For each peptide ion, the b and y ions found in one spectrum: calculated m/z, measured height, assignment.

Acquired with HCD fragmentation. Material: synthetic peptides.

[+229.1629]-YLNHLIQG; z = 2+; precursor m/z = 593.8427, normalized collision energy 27
204.098	16	y2
317.182	14	y3
379.213	77	b4++
393.234	1	b1
430.266	1	y4
435.755	100	b5++
492.297	59	b6++
506.318	1	b2
556.327	37	b7++
567.325	1	y5
620.361	11	b3
757.419	18	b4
870.503	12	b5
983.588	9	b6

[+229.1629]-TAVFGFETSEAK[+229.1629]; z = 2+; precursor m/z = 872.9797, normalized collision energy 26
331.218	27	b1
376.276	47	y1
402.255	51	b2
447.313	51	y2
501.323	100	b3
576.355	11	y3
648.392	52	b4
663.387	15	y4
705.413	21	b5
764.435	40	y5
852.482	25	b6
893.478	36	y6
981.524	26	b7
1040.546	16	y7
1082.572	12	b8
1097.568	61	y8
1169.604	6	b9
1244.636	71	y9
1298.647	25	b10
1343.704	30	y10
1369.684	23	b11
1414.742	22	y11

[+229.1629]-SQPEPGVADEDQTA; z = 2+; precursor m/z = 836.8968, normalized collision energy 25
191.103	8	y2
317.202	3	b1
319.161	4	y3
434.188	2	y4
445.261	24	b2
542.314	1	b3
671.356	100	b4
749.295	4	y7
768.409	2	b5
825.430	8	b6
924.499	49	b7
995.536	27	b8
1002.437	23	y10
1110.563	12	b9
1228.533	3	y12
1239.605	13	b10
1354.632	14	b11
1482.691	5	b12

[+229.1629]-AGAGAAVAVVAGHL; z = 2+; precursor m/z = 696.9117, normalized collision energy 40
269.161	78	y2
301.207	13	b1
326.182	30	y3
358.229	8	b2
397.219	21	y4
429.266	12	b3
486.287	14	b4
496.288	7	y5
557.324	41	b5
595.356	2	y6
628.362	100	b6
666.393	2	y7
727.430	62	b7
798.467	91	b8
897.536	41	b9
996.604	14	b10
1067.641	7	b11
1124.662	6	b12

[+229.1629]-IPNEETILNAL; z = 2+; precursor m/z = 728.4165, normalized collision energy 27
132.102	4	y1
203.139	15	y2
317.182	25	y3
343.254	21	b1
430.266	17	y4
543.350	2	y5
554.350	4	b3
683.393	10	b4
812.435	27	b5
913.483	73	b6
1026.567	100	b7
1139.651	52	b8
1253.694	8	b9

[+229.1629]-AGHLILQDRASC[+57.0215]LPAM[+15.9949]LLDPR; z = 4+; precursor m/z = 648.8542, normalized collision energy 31
175.119	6	y1
248.147	6	b3++
272.172	100	y2
304.690	13	b4++
358.229	1	b2
361.232	8	b5++
387.199	2	y3
417.774	3	b6++
464.750	2	y8++
481.803	2	b7++
495.288	13	b3
500.283	3	y4
517.947	12	b12+++
555.642	6	b13+++
587.993	3	b14+++
608.372	4	b4
611.672	6	b15+++
613.367	10	y5
660.683	4	b16+++
696.401	6	b11++
721.456	1	b5
760.402	6	y6
776.417	34	b12++
831.439	5	y7
832.959	48	b13++
879.935	2	y15++
881.485	2	b14++
917.004	14	b15++
928.492	12	y8
936.477	5	y16++
990.521	8	b16++
993.019	2	y17++
1077.625	1	b8

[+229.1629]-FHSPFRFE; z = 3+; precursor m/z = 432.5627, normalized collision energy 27
148.060	3	y1
257.652	74	b2++
295.129	2	y2
301.168	43	b3++
348.179	66	y5++
349.695	2	b4++
377.239	28	b1
391.695	11	y6++
423.229	2	b5++
451.230	7	y3
501.280	2	b6++
514.298	47	b2
598.298	29	y4
601.330	16	b3
695.351	100	y5
782.383	16	y6

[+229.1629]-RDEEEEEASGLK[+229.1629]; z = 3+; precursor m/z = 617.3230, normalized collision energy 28
245.184	2	y2++
251.153	15	b2++
315.674	8	b3++
317.210	3	y4++
352.729	2	y5++
376.276	42	y1
380.195	9	b4++
444.717	18	b5++
489.360	15	y2
509.238	37	b6++
546.381	50	y3
573.759	89	b7++
609.278	100	b8++
633.413	62	y4
652.794	53	b9++
681.305	25	b10++
704.450	28	y5
737.847	21	b11++
833.493	11	y6
888.426	2	b5
962.536	4	y7
1091.578	2	y8
1146.511	3	b7
1217.548	2	b8

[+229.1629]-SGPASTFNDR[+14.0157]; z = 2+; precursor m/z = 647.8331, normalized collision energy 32
189.135	100	y1
304.162	4	y2
317.202	27	b1
374.224	18	b2
418.204	2	y3
542.314	14	b4
565.273	3	y4
629.346	12	b5
666.321	5	y5
730.393	15	b6
824.390	2	y7
877.462	8	b7
921.442	9	y8
978.464	13	y9
991.505	5	b8
1106.532	33	b9

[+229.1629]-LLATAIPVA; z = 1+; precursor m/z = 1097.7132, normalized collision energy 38
286.176	8	y3
343.254	37	b1
456.338	44	b2
527.375	45	b3
628.423	84	b4
699.460	100	b5
812.544	22	b6

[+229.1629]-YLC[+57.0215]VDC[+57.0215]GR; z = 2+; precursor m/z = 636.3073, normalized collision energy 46
175.119	56	y1
232.140	12	y2
392.171	100	y3
393.234	49	b1
506.318	33	b2
507.198	11	y4
666.348	24	b3
765.417	3	b4
880.444	7	b5

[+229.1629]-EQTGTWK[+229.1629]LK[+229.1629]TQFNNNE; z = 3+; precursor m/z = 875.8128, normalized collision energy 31
148.060	9	y1
262.103	29	y2
359.213	100	b1
376.146	23	y3
487.271	51	b2
588.319	26	b3
637.258	14	y5
645.366	94	b7++
701.908	60	b8++
746.388	34	b5
765.316	9	y6
847.486	34	y10++
866.364	9	y7
880.537	83	b9++
931.061	29	b10++
940.525	14	y11++
991.049	14	y12++
995.090	23	b11++
1019.560	14	y13++
1068.625	11	b12++
1070.084	11	y14++
1134.113	11	y15++
1223.622	11	y8
1336.706	11	y9